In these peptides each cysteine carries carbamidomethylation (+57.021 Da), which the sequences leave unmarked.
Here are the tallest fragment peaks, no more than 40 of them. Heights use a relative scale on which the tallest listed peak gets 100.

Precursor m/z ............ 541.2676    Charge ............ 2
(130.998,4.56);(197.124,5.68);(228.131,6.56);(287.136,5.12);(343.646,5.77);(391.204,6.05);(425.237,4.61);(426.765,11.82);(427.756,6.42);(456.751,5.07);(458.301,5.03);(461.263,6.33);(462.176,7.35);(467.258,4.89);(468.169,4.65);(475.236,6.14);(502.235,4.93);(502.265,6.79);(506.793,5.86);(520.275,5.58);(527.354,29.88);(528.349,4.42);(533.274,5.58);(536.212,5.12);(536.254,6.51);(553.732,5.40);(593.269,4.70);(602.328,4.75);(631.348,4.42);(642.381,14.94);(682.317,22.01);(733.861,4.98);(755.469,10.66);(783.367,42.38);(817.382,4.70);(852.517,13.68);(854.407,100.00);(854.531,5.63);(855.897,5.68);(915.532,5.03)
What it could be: unassigned

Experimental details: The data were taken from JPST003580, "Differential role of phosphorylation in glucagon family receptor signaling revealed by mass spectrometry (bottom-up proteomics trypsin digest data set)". The material is from Homo sapiens. Enzyme: trypsin.